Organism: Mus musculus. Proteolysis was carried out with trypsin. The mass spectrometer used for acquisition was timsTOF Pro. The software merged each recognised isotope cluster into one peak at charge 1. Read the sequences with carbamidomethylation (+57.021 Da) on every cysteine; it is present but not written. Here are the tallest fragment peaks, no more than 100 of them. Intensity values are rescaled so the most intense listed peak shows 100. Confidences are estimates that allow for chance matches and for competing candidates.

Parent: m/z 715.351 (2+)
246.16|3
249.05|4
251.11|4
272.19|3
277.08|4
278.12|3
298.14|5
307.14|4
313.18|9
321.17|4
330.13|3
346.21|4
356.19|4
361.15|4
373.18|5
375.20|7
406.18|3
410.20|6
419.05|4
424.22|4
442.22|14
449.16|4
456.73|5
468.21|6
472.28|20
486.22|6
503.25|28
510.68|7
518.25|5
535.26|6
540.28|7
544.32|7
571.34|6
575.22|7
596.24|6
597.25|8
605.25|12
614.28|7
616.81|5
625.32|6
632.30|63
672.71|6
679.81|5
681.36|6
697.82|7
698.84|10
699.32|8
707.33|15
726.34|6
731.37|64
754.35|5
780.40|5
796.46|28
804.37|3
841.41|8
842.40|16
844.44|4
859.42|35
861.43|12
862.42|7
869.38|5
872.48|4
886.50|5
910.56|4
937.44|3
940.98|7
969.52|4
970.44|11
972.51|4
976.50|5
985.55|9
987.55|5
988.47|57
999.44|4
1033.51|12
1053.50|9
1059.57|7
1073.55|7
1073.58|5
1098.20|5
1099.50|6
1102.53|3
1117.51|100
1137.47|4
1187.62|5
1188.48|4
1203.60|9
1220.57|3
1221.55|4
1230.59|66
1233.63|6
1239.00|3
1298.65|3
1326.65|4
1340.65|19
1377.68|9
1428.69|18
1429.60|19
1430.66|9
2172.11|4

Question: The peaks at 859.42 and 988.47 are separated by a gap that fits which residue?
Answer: The distance between the peaks is 129.05, which fits the residue mass of glutamate (E), 129.04.

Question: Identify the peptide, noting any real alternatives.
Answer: AQLEEQVEQEAR, 99%

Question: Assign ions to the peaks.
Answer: y2 = 246.16, y3 = 375.20, b4-H2O = 424.22, b4 = 442.22, y8-NH3²⁺ = 486.22, y4 = 503.25, y5-H2O = 614.28, y5 = 632.30, b6 = 699.32, y6 = 731.37, b7-H2O = 780.40, y7-H2O = 841.41, y7-NH3 = 842.40, y7 = 859.42, y8-H2O = 970.44, y8 = 988.47, y9-H2O = 1099.50, y9 = 1117.51, y10 = 1230.59, y11-H2O = 1340.65

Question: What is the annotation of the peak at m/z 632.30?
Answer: m/z: 632.30 | Ion: y5 | Description: the last 5 residues (EQEAR), charge 1+